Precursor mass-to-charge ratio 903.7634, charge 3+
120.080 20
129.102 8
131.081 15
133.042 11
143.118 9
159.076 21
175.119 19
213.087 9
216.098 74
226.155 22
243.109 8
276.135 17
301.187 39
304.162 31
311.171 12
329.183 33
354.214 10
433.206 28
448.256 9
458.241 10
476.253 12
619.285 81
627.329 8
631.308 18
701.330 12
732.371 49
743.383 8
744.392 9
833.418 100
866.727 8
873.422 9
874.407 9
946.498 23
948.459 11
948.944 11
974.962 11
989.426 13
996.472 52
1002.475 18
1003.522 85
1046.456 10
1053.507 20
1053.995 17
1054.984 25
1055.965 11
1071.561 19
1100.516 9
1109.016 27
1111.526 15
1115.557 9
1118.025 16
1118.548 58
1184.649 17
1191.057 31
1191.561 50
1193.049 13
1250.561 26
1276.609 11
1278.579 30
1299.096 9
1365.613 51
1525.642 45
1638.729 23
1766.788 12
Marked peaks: 175.119 y(1)+, 304.162 y(2)+, 433.206 y(3)+, 619.285 y(4)+, 732.371 y(5)+, 833.418 y(6)+, 946.498 y(7)+, 1003.522 y(8)+, 1118.548 y(9)+, 1278.579 y(10)+, 1365.613 y(11)+, 1525.642 y(12)+, 1638.729 y(13)+, 1766.788 y(14)+, 996.472 y(16)++, 1191.057 y(19)++, 159.076 b(2)+, 216.098 b(3)+, 329.183 b(4)+, 476.253 b(5)+, 1071.561 b(10)+, 1184.649 b(11)+, 1109.016 y(18)-NH3++, 311.171 b(4)-H2O+, 458.241 b(5)-H2O+, 701.330 b(7)-NH3+, 131.081 a(2)+, 301.187 a(4)+, 448.256 a(5)+, 226.155 int PK, 243.109 int QN, 276.135 int FQ, 354.214 int PKQ, 627.329 int PKQIC(+57.02), 120.080 imm. F, 133.042 imm. C(cam), 1191.561 y(19)++ 13C
Best hit: SAGLFQNPKQIC(+57.02)SC(+57.02)DGLTIWEER
Est. probability: 0.99
Modifications: carbamidomethylation on C12 and carbamidomethylation on C14 | Chemical formula: C116H181N33O38S2 | Monoisotopic mass: 2708.2687 Da | Precursor error: -0.1 ppm | Protein match: Copper chaperone for superoxide dismutase (CCS, O14618)

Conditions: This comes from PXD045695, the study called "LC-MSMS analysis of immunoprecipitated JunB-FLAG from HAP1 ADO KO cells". This one is from Homo sapiens. Recorded for this sample: strain: HAP1; material: cells; genotype: ADO knockout, transfected with JUNB-FLAG plasmid; health: chronic myelogenous leukemia derived cell line; treatment: non-targeting control siRNA; dose: 25 nM siRNA; medium: IMDM; extract: JUNB-FLAG immunoprecipitation (Flag-Trap), Arg-C digest. Fragmentation was carried out by HCD, with Orbitrap Eclipse as the instrument.